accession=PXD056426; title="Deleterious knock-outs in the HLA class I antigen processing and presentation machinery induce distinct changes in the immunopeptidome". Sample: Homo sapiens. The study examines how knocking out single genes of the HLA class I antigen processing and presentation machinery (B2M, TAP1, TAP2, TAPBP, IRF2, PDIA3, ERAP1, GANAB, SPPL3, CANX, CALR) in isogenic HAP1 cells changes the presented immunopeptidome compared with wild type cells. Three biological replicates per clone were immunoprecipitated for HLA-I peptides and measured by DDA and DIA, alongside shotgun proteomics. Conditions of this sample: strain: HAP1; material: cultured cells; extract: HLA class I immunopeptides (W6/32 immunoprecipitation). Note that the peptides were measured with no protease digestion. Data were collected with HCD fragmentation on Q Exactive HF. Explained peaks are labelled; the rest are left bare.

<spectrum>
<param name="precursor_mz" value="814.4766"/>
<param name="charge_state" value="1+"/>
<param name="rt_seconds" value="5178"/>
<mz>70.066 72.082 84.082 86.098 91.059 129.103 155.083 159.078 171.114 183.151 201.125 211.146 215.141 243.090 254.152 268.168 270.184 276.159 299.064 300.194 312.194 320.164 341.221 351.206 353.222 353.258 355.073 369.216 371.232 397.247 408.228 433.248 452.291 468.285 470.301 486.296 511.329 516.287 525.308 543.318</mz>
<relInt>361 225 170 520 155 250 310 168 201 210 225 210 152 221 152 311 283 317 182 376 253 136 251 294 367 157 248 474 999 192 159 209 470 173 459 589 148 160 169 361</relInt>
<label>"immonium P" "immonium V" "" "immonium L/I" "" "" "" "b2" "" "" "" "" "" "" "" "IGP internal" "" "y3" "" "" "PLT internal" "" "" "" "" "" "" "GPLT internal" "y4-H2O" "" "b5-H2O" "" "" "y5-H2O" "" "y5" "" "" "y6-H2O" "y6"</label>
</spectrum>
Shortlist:
1) ASIGPLTGV, probability 0.99
PTMs: none | Formula: C36H63N9O12 | Precursor error: +11.9 ppm | Share of listed intensity explained: 45% | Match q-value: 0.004 | Protein's organism: Homo sapiens | Observed mass: 813.469 Da